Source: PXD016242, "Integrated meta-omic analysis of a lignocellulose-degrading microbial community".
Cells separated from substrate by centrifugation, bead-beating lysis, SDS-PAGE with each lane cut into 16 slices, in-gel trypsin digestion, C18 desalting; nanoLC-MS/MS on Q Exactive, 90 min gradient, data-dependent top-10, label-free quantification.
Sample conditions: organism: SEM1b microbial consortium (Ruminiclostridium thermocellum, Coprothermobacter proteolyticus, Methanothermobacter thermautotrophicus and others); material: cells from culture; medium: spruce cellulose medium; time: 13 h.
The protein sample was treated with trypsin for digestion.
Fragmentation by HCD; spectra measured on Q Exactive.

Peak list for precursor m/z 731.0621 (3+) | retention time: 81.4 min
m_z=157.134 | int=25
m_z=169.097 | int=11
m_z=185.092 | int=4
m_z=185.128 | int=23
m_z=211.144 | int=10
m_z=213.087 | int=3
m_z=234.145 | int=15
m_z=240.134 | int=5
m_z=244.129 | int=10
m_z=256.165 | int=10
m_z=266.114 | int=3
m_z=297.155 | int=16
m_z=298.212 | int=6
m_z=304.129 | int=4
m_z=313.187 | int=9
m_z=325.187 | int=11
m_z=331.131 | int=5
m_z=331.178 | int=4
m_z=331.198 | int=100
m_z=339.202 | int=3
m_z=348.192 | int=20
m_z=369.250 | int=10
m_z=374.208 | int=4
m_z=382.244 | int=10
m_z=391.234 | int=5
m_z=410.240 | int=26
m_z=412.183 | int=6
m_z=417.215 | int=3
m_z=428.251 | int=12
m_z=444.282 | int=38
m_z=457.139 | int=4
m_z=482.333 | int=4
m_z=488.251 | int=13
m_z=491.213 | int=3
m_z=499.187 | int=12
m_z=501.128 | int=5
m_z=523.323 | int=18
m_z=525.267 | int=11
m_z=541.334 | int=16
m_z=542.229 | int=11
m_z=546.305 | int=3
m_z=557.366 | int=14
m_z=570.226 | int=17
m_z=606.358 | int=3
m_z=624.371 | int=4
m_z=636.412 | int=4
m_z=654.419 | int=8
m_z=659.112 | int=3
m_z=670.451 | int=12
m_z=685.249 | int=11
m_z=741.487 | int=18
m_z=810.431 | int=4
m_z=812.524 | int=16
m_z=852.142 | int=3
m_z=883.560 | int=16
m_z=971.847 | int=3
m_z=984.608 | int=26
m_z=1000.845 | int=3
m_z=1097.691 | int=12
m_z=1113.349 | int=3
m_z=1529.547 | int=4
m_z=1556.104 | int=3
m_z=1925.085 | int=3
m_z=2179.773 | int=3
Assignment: ALYC(+47.98)ADPAAGLITAAALILPSK - 90%
Modifications: trioxidation on C4; Formula: C98H163N23O31S; Theoretical neutral mass: 2190.1606 Da; Intensity explained: 75%; Bond coverage: 15 of 21; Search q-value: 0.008; Source protein: Metal dependent phosphohydrolase (Cthe_0145, A3DBQ7); Precursor neutral mass: 2190.164 Da; Order not shown by the fragments: A1-L2, P7-L11, S21-K22
Annotated peaks: 234.145 y(2), 331.198 y(3), 444.282 y(4), 557.366 y(5), 670.451 y(6), 741.487 y(7), 812.524 y(8), 883.560 y(9), 984.608 y(10), 1097.691 y(11), 185.128 b(2), 348.192 b(3), 499.187 b(4), 570.226 b(5), 685.249 b(6), 313.187 y(3)-H2O, 157.134 a(2), 542.229 a(5), 169.097 internal PA, 185.092 internal PS, 211.144 internal LP, 213.087 internal DP, 240.134 internal PAA, 244.129 internal TAA, 256.165 internal AAL, 297.155 internal PAAG, 298.212 internal ALI, 369.250 internal AALI, 410.240 internal PAAGL, 501.128 internal YC(+47.98)AD, 523.323 internal PAAGLI